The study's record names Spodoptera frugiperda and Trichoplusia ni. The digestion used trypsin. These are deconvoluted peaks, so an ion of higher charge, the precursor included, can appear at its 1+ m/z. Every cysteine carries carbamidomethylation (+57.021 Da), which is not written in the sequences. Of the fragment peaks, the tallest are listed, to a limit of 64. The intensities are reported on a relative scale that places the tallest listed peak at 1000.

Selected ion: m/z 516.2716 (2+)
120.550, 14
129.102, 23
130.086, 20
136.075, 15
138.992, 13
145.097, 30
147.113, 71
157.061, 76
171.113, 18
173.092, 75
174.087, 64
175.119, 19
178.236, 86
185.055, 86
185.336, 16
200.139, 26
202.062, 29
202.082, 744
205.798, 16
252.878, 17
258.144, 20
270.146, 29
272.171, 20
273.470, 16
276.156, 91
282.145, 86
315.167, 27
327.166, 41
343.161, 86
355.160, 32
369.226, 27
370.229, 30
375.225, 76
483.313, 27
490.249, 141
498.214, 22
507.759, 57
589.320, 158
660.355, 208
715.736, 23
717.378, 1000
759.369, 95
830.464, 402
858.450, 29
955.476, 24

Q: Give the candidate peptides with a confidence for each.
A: SNLGAVDVEK (99%)

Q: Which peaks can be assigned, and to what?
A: 717.378 y7, 202.082 b2, 830.464 y8, 660.355 y6, 589.320 y5, 490.249 y4, 276.156 y2, 185.055 b2-NH3, 343.161 internal GAVD, 375.225 y3, 147.113 y1, 174.087 a2, 507.759 prec-NH3 2+, 355.160 b4-NH3, 315.167 b3, 129.102 y1-H2O, 130.086 y1-NH3, 258.144 y2-H2O, 171.113 internal LG